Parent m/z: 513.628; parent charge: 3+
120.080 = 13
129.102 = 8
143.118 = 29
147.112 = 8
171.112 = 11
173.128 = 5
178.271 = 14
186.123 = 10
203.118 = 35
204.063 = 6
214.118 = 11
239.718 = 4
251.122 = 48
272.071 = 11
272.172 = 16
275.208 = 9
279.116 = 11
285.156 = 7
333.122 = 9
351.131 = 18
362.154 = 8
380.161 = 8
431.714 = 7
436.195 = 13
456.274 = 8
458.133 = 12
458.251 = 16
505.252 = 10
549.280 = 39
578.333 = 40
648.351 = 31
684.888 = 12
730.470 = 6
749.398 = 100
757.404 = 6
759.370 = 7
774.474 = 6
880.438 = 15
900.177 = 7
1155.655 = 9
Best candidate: AVNVPFHLALSDKK
Chance of being right: 99%
PTMs: none; Molecular formula: C71H115N19O19; Calculated mass: 1537.8617 Da; Intensity explained: 25%; Bonds covered: 7 of 13; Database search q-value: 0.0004; Source protein: Rab3 GTPase-activating protein non-catalytic subunit (Rab3gap2, Q8BMG7); Location: 532-545; Taxon: Mus musculus; Neutral mass: 1537.862 Da; Order taken from the database: A1-V2, P5-F6, L8-D12
Interpreted peaks:
120.080 = 13 "imm(F)"
129.102 = 8 "y1-H2O+"
143.118 = 29 "a2+"
147.112 = 8 "y1+"
171.112 = 11 "b2+"
173.128 = 5 "unassigned"
178.271 = 14 "unassigned"
186.123 = 10 "unassigned"
203.118 = 35 "unassigned"
204.063 = 6 "unassigned"
214.118 = 11 "unassigned"
239.718 = 4 "unassigned"
251.122 = 48 "unassigned"
272.071 = 11 "unassigned"
272.172 = 16 "unassigned"
275.208 = 9 "y2+"
279.116 = 11 "unassigned"
285.156 = 7 "b3+"
333.122 = 9 "unassigned"
351.131 = 18 "unassigned"
362.154 = 8 "unassigned"
380.161 = 8 "unassigned"
431.714 = 7 "unassigned"
436.195 = 13 "unassigned"
456.274 = 8 "y8++"
458.133 = 12 "unassigned"
458.251 = 16 "unassigned"
505.252 = 10 "unassigned"
549.280 = 39 "unassigned"
578.333 = 40 "y10++"
648.351 = 31 "unassigned"
684.888 = 12 "y12++"
730.470 = 6 "unassigned"
749.398 = 100 "unassigned"
757.404 = 6 "unassigned"
759.370 = 7 "unassigned"
774.474 = 6 "y7+"
880.438 = 15 "unassigned"
900.177 = 7 "unassigned"
1155.655 = 9 "y10+"
Likely interfering peptide: FMTVLC(+57.02)TR [z=2] - 279.116 = b2+, 436.195 = y3+, 549.280 = y4+, 648.351 = y5+, 749.398 = y6+, 880.438 = y7+

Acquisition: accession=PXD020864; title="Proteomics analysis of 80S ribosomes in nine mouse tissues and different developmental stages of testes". The sample was obtained from Mus musculus. Conditions of this sample: material: testis; time: 4 weeks postnatal; extract: 80S ribosome (monosome) proteins. Protease for the digest: trypsin. The spectra come from Orbitrap Fusion Lumos, and fragmentation was by HCD.